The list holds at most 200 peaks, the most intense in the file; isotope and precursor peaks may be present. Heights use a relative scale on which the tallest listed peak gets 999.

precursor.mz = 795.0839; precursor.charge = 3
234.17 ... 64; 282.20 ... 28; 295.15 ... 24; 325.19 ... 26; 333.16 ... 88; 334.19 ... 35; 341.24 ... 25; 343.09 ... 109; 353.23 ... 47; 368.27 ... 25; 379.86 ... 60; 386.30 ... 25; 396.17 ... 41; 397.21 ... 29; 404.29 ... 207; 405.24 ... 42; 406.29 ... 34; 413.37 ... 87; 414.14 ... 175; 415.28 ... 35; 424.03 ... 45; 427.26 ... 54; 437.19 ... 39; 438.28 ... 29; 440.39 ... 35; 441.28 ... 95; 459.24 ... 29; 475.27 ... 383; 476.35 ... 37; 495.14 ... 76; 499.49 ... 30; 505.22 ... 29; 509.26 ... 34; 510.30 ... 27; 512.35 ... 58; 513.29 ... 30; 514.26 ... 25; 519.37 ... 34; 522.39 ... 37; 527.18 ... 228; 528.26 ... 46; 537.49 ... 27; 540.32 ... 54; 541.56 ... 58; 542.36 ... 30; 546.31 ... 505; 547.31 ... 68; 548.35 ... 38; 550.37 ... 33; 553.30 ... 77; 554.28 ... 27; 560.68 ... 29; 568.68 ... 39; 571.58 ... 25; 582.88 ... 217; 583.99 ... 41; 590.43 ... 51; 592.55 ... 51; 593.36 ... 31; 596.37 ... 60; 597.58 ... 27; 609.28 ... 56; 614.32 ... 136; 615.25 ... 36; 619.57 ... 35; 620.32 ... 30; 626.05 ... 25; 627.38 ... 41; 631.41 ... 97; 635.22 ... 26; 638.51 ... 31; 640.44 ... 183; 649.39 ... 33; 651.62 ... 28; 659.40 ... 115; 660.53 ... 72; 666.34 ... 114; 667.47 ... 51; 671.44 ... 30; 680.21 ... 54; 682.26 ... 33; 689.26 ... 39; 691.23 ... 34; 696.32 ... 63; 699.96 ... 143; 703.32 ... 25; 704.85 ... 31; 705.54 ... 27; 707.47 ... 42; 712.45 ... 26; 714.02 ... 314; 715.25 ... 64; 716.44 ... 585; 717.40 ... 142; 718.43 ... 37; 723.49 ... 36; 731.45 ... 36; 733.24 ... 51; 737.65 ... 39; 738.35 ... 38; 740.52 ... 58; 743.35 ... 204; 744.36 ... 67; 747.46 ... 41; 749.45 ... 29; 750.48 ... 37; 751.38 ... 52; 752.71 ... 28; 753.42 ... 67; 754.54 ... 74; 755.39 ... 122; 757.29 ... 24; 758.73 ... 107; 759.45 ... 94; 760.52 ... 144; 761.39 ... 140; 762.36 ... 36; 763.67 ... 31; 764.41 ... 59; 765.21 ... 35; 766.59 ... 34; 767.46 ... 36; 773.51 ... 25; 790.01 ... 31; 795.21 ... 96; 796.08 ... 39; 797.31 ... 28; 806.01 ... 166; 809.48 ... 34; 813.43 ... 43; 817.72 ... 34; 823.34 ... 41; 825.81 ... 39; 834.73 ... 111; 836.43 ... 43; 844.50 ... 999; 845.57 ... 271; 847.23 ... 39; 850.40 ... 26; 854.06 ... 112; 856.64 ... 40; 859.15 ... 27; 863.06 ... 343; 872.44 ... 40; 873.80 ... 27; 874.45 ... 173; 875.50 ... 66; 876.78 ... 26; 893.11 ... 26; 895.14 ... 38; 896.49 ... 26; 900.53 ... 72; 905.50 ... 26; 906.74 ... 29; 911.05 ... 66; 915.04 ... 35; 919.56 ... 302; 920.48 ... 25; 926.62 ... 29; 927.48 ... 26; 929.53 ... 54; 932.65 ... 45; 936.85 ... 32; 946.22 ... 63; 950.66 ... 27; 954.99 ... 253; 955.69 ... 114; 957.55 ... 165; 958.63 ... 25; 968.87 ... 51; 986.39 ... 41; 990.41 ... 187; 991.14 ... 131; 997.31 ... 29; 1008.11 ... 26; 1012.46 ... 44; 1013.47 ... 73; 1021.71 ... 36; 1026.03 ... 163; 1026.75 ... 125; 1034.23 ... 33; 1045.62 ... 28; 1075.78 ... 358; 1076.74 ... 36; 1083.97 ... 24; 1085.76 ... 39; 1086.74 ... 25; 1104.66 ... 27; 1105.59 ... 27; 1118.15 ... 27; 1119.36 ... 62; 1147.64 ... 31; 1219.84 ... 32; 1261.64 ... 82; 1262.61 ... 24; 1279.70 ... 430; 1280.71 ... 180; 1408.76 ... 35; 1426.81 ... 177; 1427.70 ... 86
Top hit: M[Oxidation]GDQALSFLKD[Carbamidomethyl]FLAGGIAAAVSK [unlikely, 30%]; M[Oxidation]GDQALSFLK[Carbamidomethyl]DFLAGGIAAAVSK [unlikely, 25%]; [Carbamidomethyl]-M[Oxidation]GDQALSFLKDFLAGGIAAAVSK [unlikely, 10%]; M[Oxidation]GD[Carbamidomethyl]QALSFLKDFLAGGIAAAVSK [unlikely, 5%]
Too few site-determining ions to place the modification firmly.
Peaks accounted for (first sequence): {"234.17": "y2", "333.16": "y3", "404.29": "y4", "475.27": "y5", "546.31": "y6", "659.40": "y7", "716.44": "y8", "773.51": "y9", "844.50": "y10", "957.55": "y11", "1104.66": "y12", "759.45": "y15++", "1279.70": "b11", "640.44": "b11++", "1426.81": "b12", "714.02": "b12++", "806.01": "b14++", "834.73": "b15++", "863.06": "b16++", "919.56": "b17++", "954.99": "b18++", "990.41": "b19++", "1026.03": "b20++", "1075.78": "b21++", "755.39": "y9-H2O", "614.32": "b6-H2O", "1261.64": "b11-H2O", "631.41": "b11-H2O++", "854.06": "b16-H2O++", "405.24": "y4 M+1", "476.35": "y5 M+1", "547.31": "y6 M+1", "717.40": "y8 M+1", "845.57": "y10 M+1", "958.63": "y11 M+1", "1280.71": "b11 M+1", "1427.70": "b12 M+1"}

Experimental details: Organisms in this study: Mus musculus and Rattus norvegicus. Sample conditions: material: brain membrane fraction; treatment: affinity purification with anti-NRX1A; method: Orbitrap Elite, CID top10. Protein digestion was performed with trypsin. Expect fragment mass errors of up to 0.5 m/z.